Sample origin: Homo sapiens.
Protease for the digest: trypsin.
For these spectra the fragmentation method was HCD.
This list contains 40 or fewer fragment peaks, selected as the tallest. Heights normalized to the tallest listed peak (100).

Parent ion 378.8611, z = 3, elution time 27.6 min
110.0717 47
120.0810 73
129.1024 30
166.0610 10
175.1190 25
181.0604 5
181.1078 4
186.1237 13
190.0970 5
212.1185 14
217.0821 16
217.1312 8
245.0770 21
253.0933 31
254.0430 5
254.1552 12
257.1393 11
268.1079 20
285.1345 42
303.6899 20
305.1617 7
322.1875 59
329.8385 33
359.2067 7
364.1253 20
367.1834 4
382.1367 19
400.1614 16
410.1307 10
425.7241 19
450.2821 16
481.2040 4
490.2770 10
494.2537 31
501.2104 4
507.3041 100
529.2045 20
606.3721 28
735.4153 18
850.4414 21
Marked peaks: Imm-H = 110.0717, Imm-F = 120.0810, y1 = 175.1190, internal GK = 186.1237, internal DE-CO = 217.0821, y3-NH3++ = 217.1312, internal DE = 245.0770, internal HD = 253.0933, y4++ = 254.1552, a2 = 257.1393, b2 = 285.1345, y5++ = 303.6899, y2-NH3 = 305.1617, y2 = 322.1875, y8+++ = 329.8385, y6-H2O++ = 359.2067, internal HDE-H2O = 364.1253, internal HDE = 382.1367, b3 = 400.1614, y7++ = 425.7241, y3 = 450.2821, internal HDEV = 481.2040, y4-NH3 = 490.2770, y8++ = 494.2537, a4 = 501.2104, y4 = 507.3041, b4 = 529.2045, y5 = 606.3721, y6 = 735.4153, y7 = 850.4414
Putative peptide: FHDEVGKFR, medium / FHN[+0.9840]EVGKFR, very low
More than one sequence is compatible with the scan.